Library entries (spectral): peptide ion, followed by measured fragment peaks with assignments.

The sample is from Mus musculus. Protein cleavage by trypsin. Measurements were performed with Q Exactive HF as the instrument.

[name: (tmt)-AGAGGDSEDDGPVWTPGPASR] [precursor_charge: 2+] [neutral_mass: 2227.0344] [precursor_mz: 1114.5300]
mz,rel. int.,assignment
112.087,7,immonium R-NH3
115.087,4,
155.082,14,int(GP)
158.093,6,y1-NH3
159.092,8,immonium W
169.097,5,int(PA)
169.134,5,
171.077,8,
173.150,5,
175.119,29,y1
175.156,5,
176.159,6,
186.153,5,
188.160,10,
229.167,5,
230.171,100,tag ion
252.134,6,int(PGP)
268.129,4,
273.213,23,a1
287.192,6,
295.177,7,
301.208,27,b1
323.172,13,int(PGPA)
358.229,26,b2
376.276,10,
401.271,21,a3
413.214,9,y4-NH3
429.267,21,b3
430.243,6,y4
470.236,6,y5-NH3
486.289,9,b4
487.263,5,y5
524.284,10,
529.799,7,
543.311,6,b5
567.290,27,y6-NH3
578.314,11,
584.316,47,y6
641.336,9,
658.337,49,b6
663.404,9,
668.338,5,y7-NH3
685.363,16,y7
691.398,10,
745.370,5,b7
791.459,5,
819.458,12,
871.441,11,y8
874.414,10,b8
876.480,12,
989.440,19,b9
1010.506,6,
1058.585,8,
1067.568,6,y10
1080.559,14,
1086.455,6,b10-H2O
1104.466,34,b10
1106.572,6,y11-H2O
1124.587,89,y11
1161.485,14,b11
1239.615,13,y12
1329.614,6,a13
1357.610,7,b13
1570.713,7,y15
Chance of being right: 99%

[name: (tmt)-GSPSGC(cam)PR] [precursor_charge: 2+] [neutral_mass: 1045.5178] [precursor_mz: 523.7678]
mz,rel. int.,assignment
110.072,42,
112.087,27,immonium R-NH3
113.116,5,
115.087,29,
116.017,7,
116.071,5,
133.043,47,immonium C(cam)
140.082,31,
158.093,33,y1-NH3
173.150,6,
175.119,40,y1
188.160,8,
212.140,17,
216.044,7,
222.145,9,
224.104,6,int(PSG-H2O)
230.170,100,tag ion
242.114,5,int(PSG)
255.145,89,y2-NH3
256.655,7,
259.140,9,
259.197,7,a1
270.652,8,
272.172,34,y2
287.192,26,b1
311.135,6,
346.229,34,a2
374.150,22,
374.224,60,b2
376.277,20,
402.144,9,int(PSGC(cam))
415.178,6,y3-NH3
428.173,5,
447.312,15,
489.181,5,
489.224,9,y4
505.322,5,
508.762,7,
530.314,9,a4
540.295,5,b4-H2O
544.212,5,
558.308,33,b4
576.257,7,y5
587.335,16,a5
600.230,5,
615.332,60,b5
620.344,6,
632.358,5,
656.284,9,y6-NH3
673.310,41,y6
684.352,15,
690.250,9,
747.368,76,a6
760.343,7,y7
775.361,28,b6
817.363,25,
859.390,5,
871.377,19,
872.379,19,
874.384,15,
875.379,17,
888.401,57,
889.400,83,
892.406,92,
Chance of being right: 99%

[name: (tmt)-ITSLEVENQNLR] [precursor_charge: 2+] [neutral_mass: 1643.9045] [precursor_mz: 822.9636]
mz,rel. int.,assignment
101.072,3,immonium Q
102.056,6,immonium E
110.072,15,
112.088,5,immonium R-NH3
115.087,3,
120.081,3,
124.087,3,
155.082,6,
158.093,7,y1-NH3
173.150,5,
175.119,27,y1
176.160,5,
186.153,4,
188.160,8,
201.124,3,int(SL)
226.083,7,
229.119,3,int(EV)
229.167,3,
230.171,100,tag ion
243.110,6,int(NQ)
271.177,4,y2-NH3
284.124,3,
288.203,6,y2
315.260,24,a1
343.255,20,b1
368.193,3,
372.282,3,
376.276,9,
385.219,7,y3-NH3
393.234,3,
400.277,7,
402.246,4,y3
431.214,4,int(TSLE)
435.241,5,
444.303,10,b2
463.751,4,
503.340,4,a3
513.324,4,b3-H2O
531.336,14,b3
570.345,8,
610.377,3,
616.424,6,a4
626.409,4,b4-H2O
627.324,6,y5-NH3
644.348,20,y5
644.419,12,b4
732.416,8,
745.469,4,a5
773.391,4,y6
773.463,39,b5
815.382,3,
872.448,10,
872.544,9,
912.436,5,
1001.575,6,b7
1114.590,4,y9
1115.608,6,b8
1201.618,9,y10
1302.667,21,y11
1415.746,4,
1469.769,5,
1486.788,9,
1487.790,21,
1490.796,13,
Chance of being right: 99%

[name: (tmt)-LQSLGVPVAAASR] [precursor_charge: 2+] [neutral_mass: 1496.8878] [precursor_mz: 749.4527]
mz,rel. int.,assignment
110.072,4,
112.087,5,immonium R-NH3
115.087,3,
116.071,4,
120.081,5,
158.093,9,y1-NH3
169.134,11,int(VP-CO)
173.150,4,
175.119,25,y1
176.160,5,
186.153,4,
188.160,7,
197.129,11,int(VP)
229.167,4,
230.170,100,tag ion
245.124,7,y2-NH3
262.151,4,y2
268.166,17,int(PVA)
301.243,3,
311.171,4,
311.208,3,
315.259,25,a1
316.162,4,y3-NH3
333.188,3,y3
339.203,11,int(PVAA)
343.254,29,b1
376.276,8,
382.245,4,
387.198,3,y4-NH3
400.277,4,
404.227,4,y4
410.240,7,int(PVAAA)
443.318,4,a2
458.237,3,y5-NH3
462.790,7,
471.313,19,b2
475.262,5,y5
530.351,7,a3
540.336,4,b3-H2O
558.346,16,b3
576.334,5,
611.350,3,
643.437,5,a4
647.374,5,
654.357,9,y7-NH3
671.385,19,y7
671.433,7,b4
728.451,43,b5
740.943,3,prec-NH3(2+)
770.455,4,y8
775.429,3,
799.525,11,a6
827.520,28,b6
828.536,9,
940.558,9,y10
1027.592,14,y11
1137.633,4,y12-H2O
1138.628,8,y12-NH3
1155.649,16,y12
1268.733,8,
1322.752,4,
1339.771,14,
1340.771,26,
1343.782,16,
Chance of being right: 99%

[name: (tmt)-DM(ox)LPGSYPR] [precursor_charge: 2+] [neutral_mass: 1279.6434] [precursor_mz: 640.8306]
mz,rel. int.,assignment
102.056,5,
110.072,46,
112.087,16,immonium R-NH3
115.087,14,
116.071,5,
120.081,9,
136.076,44,immonium Y
140.082,16,
141.103,5,
155.082,11,
156.077,12,
158.093,22,y1-NH3
175.119,60,y1
176.160,10,
186.153,5,
188.160,16,
212.140,11,
230.170,100,tag ion
242.114,12,int(PGS)
248.181,9,
255.145,63,y2-NH3
272.172,24,y2
273.213,21,
306.160,61,
317.202,44,a1
344.214,9,
345.197,49,b1
359.213,5,
376.275,17,
400.240,10,
405.179,9,int(PGSY)
428.233,28,b2-CH4SO
435.235,9,y3
445.262,8,
476.240,16,
492.234,12,b2
513.324,20,
541.320,47,b3-CH4SO
555.335,5,
573.789,9,
589.324,13,
605.317,9,b3
608.831,92,prec-CH4SO(2+)
633.303,17,
659.317,10,y6-NH3
674.326,31,
676.341,37,y6
683.393,8,
695.393,10,b5-CH4SO
730.352,10,
754.431,13,
764.412,11,
782.426,22,b6-CH4SO
789.427,11,y7
846.423,11,b6
872.465,49,y8-CH4SO
911.505,14,
917.496,5,
936.459,5,y8
945.490,10,b7-CH4SO
987.492,10,
1058.528,19,
1059.531,42,
1062.540,22,
Chance of being right: 99%

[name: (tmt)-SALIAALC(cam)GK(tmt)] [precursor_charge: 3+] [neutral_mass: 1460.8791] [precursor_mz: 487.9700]
mz,rel. int.,assignment
110.072,3,
112.087,3,
115.087,3,
116.017,3,
120.081,16,
133.043,17,immonium C(cam)
157.134,6,int(AL-CO)
158.093,3,
159.092,13,
166.054,4,
170.060,5,
175.119,8,
175.156,3,
176.160,5,
183.149,3,
185.129,2,int(AL)
188.160,4,
199.108,3,
229.167,3,
230.171,65,tag ion
248.181,3,
263.107,5,
273.213,4,
288.163,5,
297.168,7,y3(2+)
301.244,3,
313.243,3,
315.260,6,
317.203,7,b1
343.254,15,
345.198,6,y4-NH3(2+)
360.245,6,a2
376.276,28,y1
388.240,37,b2
400.277,9,
414.327,3,
430.287,3,
432.293,3,
433.298,67,y2
442.323,9,
458.282,6,
473.330,14,a3
500.323,3,
501.324,100,b3
513.362,3,
531.288,5,
531.320,3,
574.322,3,
575.322,4,y3-H2O
586.415,8,a4
593.329,59,y3
613.406,4,
614.409,74,b4
620.400,3,
642.404,5,
644.401,3,
657.449,4,a5
684.443,4,
685.446,74,b5
706.414,8,y4
720.377,9,
728.485,3,a6
743.447,3,
756.484,28,b6
Chance of being right: 99%